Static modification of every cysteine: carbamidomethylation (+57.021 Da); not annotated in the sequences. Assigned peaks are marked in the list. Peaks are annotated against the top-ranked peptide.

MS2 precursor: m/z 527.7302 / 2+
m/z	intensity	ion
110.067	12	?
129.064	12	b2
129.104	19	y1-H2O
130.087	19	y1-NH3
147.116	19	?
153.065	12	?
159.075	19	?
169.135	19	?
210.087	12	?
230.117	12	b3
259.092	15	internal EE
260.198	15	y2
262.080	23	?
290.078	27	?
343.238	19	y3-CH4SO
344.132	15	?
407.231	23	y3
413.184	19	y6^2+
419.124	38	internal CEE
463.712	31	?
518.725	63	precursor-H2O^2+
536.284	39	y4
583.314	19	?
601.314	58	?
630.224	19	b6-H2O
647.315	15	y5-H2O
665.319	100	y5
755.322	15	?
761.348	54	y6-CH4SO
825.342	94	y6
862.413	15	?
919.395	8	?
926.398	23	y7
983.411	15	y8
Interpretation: AGTCEEM(+15.99)IK [0.50] or AGTCEEM(+15.99)LK [0.50]
Leucine and isoleucine cannot be told apart here.

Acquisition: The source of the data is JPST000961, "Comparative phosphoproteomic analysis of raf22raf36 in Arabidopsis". Taxon: Arabidopsis thaliana. The proteins had been digested by trypsin. Spectrometer: TripleTOF 5600.